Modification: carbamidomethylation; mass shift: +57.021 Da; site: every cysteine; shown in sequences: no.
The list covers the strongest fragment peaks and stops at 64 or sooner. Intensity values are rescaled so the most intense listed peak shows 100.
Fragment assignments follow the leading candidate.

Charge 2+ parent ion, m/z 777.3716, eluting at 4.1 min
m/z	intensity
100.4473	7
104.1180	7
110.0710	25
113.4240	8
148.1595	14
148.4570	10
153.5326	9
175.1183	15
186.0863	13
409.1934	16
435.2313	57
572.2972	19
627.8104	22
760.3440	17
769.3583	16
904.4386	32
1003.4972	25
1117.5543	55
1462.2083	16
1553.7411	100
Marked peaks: 175.1183 is y1 +R, 435.2313 is y3 +PY, 572.2972 is y4 +H, 904.4386 is y7 +QGF, 1003.4972 is y8 +V, 1117.5543 is y9 +N, 627.8104 is y10^2+ +H, 186.0863 is b2 +GQ, 760.3440 is b7-H2O, 409.1934 is b8-H2O^2+, 110.0710 is immonium H
Suggested sequence: GQNHNVQGFHPYR (prob. 0.99)
Modified residues: none
Chemical formula: C68H96N24O19
Monoisotopic mass: 1552.7284 Da
Error: +0.2 ppm
Matched intensity: 61%
Observed mass: 1552.729 Da
Order taken from the database: G1-Q2, Q7-F9, P11-Y12

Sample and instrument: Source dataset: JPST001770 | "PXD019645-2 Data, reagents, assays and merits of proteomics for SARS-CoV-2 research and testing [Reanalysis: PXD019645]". The sample was digested using trypsin. For these measurements the instrument was Orbitrap Fusion Lumos.